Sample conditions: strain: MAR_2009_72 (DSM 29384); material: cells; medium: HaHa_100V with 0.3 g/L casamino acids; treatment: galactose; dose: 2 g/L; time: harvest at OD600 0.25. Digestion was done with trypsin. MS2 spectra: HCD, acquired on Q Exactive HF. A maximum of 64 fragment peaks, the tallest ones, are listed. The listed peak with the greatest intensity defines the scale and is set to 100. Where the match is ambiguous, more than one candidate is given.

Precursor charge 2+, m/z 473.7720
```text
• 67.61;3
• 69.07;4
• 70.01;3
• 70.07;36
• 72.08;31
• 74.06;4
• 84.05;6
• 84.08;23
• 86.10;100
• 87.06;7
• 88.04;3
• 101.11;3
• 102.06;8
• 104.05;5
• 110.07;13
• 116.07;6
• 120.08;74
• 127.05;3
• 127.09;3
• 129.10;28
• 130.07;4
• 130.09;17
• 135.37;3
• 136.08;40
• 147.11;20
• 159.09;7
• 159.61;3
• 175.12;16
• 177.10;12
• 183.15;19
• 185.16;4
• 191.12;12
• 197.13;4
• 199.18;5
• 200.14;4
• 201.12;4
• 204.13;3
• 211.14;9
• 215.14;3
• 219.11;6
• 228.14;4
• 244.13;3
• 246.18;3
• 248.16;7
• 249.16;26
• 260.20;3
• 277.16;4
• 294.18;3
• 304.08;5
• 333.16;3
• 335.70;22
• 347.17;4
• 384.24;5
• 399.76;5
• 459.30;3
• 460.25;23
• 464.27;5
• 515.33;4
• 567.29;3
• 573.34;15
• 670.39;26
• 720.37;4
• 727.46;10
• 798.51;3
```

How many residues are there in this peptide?
8 residues long.

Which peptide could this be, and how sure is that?
YIPLLGDR
Certainty: very likely, 95%
Other candidates: none close

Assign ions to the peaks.
70.07 = imm(P); 86.10 = imm(L/I); 88.04 = imm(D); 136.08 = imm(Y); 175.12 = y1; 183.15 = internal-IP-CO; 211.14 = internal-IP; 249.16 = a2; 277.16 = b2; 335.70 = y6 2+; 347.17 = y3; 460.25 = y4; 573.34 = y5; 670.39 = y6

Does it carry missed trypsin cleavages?
Zero missed sites.

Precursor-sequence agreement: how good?
theoretical_mz=473.7715; error=+1.1 ppm.

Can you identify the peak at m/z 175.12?
m/z 175.12 = y1; the last residue (R), charge 1+.

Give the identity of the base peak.
The peak at m/z 86.10 comes from imm(L/I), that is, the immonium ion of leucine or isoleucine.